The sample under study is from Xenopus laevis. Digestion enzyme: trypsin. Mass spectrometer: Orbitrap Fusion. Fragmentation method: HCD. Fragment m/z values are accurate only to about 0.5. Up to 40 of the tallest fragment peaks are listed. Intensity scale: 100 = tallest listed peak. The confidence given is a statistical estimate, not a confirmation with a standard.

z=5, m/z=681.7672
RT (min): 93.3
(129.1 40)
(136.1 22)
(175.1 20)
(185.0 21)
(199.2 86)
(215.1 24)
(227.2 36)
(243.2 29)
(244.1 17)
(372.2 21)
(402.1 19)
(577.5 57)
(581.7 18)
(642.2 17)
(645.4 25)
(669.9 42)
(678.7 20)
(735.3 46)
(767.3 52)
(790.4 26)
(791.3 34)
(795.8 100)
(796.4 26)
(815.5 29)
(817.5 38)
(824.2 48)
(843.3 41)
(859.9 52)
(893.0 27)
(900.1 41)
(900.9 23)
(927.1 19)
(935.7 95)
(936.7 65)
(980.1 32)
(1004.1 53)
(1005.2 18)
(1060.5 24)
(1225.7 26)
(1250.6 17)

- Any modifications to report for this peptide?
  None.

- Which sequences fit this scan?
  1) LLLEEMVKSEILHANSELSDIHIQSMLRR - very strong, 99%

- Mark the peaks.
  * 175.1 = y1+
* 199.2 = a2+
* 227.2 = b2+
* 577.5 = y9++
* 645.4 = y5-NH3+
* 669.9 = y17+++
* 790.4 = y6+
* 817.5 = y21+++
* 843.3 = y14++
* 859.9 = y22+++
* 893.0 = y23+++
* 900.1 = y15++
* 935.7 = y16++
* 1004.1 = y17++
* 1250.6 = y10-H2O+

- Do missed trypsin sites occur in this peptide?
  Missed after K8 and R28; count 2.

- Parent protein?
  acetyl-CoA carboxylase (LOC108715603, A0A1L8HZX3), residues 2301 to 2329.

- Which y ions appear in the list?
  y1, y6, y9, y14, y15, y16, y17, y21, y22 and y23.

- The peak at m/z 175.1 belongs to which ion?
  Ion y1+ is the peak at m/z 175.1: the last residue (R), charge 1+.